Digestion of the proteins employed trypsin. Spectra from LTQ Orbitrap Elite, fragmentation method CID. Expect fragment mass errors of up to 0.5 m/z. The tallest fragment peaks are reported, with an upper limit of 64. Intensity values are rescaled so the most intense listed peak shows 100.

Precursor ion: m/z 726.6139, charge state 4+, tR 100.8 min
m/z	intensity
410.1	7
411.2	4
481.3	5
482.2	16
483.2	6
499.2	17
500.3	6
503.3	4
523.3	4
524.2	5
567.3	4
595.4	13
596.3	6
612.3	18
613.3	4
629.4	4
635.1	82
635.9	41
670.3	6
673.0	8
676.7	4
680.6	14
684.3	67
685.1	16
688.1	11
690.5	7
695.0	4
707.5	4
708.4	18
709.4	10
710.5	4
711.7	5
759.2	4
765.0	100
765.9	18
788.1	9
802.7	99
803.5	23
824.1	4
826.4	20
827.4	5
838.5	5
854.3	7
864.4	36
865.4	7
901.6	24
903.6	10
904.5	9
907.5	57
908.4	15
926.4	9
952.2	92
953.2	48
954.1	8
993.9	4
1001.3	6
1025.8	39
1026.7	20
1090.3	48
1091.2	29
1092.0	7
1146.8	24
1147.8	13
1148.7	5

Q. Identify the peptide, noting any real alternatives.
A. ALENALLEFPGCAMVISHDRWFLDR
Confidence in the match: near certain
Also possible: nothing close

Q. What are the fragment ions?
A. {"b5-18": 481.3, "b5-17": 482.2, "b5-17+i": 483.2, "b5": 499.2, "b5+i": 500.3, "b6-17": 595.4, "b6-17+i": 596.3, "b6": 612.3, "b6+i": 613.3, "y16^3": 635.1, "y10^2": 673.0, "y17^3": 684.3, "b7-18": 707.5, "b7-17": 708.4, "b7-17+i": 709.4, "y19^3": 765.0, "y12^2": 788.1, "y20^3": 802.7, "y21^3 or a8": 826.4, "b8": 854.3, "y22^3": 864.4, "y15^2": 903.6, "y23^3": 907.5, "y16^2": 952.2, "y17^2": 1025.8, "y18^2": 1090.3, "y19^2": 1146.8}

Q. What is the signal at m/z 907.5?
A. The peak at m/z 907.5 is assigned to y23^3, which represents the last 23 residues (ENALLEFPGCAMVISHDRWFLDR), charge 3+.

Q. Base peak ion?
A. mz=765.0; ion=y19^3; description=the last 19 residues (LEFPGCAMVISHDRWFLDR), charge 3+

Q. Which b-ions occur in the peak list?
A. b5, b6 and b8.